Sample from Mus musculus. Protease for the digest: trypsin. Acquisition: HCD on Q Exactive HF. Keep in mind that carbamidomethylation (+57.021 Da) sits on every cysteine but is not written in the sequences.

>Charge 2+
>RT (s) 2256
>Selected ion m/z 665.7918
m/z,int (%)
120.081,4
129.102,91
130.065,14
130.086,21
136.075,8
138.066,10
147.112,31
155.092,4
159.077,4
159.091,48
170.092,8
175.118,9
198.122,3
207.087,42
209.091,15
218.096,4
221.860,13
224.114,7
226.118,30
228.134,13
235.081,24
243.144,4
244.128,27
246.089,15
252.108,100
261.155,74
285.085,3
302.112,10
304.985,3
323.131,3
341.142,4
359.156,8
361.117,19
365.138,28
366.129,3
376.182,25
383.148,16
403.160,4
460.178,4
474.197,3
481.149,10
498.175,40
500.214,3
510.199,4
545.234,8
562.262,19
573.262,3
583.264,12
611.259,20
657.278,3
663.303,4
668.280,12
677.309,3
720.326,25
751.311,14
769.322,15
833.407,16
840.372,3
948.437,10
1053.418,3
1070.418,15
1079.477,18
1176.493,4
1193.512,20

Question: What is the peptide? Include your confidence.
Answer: HNMDIGTWDNK
How sure: confident, 99%
Lower-ranked matches: n/a

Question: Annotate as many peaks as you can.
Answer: 147.112 (y1) | 261.155 (y2) | 376.182 (y3) | 562.262 (y4) | 663.303 (y5) | 720.326 (y6) | 833.407 (y7) | 948.437 (y8) | 1079.477 (y9) | 1193.512 (y10) | 252.108 (b2) | 383.148 (b3) | 498.175 (b4) | 611.259 (b5) | 668.280 (b6) | 769.322 (b7) | 1070.418 (b9) | 129.102 (y1-H2O) | 130.086 (y1-NH3) | 243.144 (y2-H2O) | 244.128 (y2-NH3) | 359.156 (y3-NH3) | 545.234 (y4-NH3) | 1176.493 (y10-NH3) | 235.081 (b2-NH3) | 365.138 (b3-H2O) | 481.149 (b4-NH3) | 751.311 (b7-H2O) | 224.114 (a2) | 583.264 (a5) | 657.278 (parent-NH3^2+) | 159.077 (int GT) | 218.096 (int NM-CO) | 246.089 (int NM) | 302.112 (int WD) | 361.117 (int NMD) | 403.160 (int TWD) | 460.178 (int GTWD) | 474.197 (int NMDI) | 159.091 (Imm-W)

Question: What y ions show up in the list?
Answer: y1, y2, y3, y4, y5, y6, y7, y8, y9 and y10.

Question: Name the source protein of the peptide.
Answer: YTH domain-containing family protein 1 (Ythdf1, P59326), residues 267 to 277 (shared; other genes: 1).

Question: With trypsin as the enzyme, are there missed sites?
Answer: No.